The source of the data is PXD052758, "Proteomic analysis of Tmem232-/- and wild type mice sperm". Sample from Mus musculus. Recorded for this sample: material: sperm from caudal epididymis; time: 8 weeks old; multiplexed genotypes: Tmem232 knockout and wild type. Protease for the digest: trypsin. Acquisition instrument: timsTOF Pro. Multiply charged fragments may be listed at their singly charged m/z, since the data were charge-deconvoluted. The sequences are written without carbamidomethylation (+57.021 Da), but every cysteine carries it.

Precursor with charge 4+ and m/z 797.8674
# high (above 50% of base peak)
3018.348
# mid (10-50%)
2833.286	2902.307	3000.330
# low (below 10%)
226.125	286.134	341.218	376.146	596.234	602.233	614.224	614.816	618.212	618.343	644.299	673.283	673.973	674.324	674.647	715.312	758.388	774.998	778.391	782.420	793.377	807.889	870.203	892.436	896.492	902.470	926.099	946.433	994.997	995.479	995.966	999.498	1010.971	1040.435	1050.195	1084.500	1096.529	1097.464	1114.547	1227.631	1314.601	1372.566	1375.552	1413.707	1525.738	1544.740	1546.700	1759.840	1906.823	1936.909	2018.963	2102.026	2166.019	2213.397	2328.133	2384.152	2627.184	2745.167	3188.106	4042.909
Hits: {"AVDAGFDEHDIPYDVMWLDIEHTEDKK": 0.90}
Formula: C142H206N34O48S
Mass error: -1.2 ppm
Intensity explained: 46%
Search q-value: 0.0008
Taxon: Mus musculus
Measured neutral mass: 3187.440 Da
Peak labels:
  3018.348 y25
  3000.330 y25-H2O
  1544.740 y12
  1114.547 y9
  2018.963 y16
  1227.631 y10
  1413.707 y11
  999.498 y8
  2384.152 y19
  793.377 p-H2O(4+)
  1096.529 y9-H2O
  1314.601 y21(2+)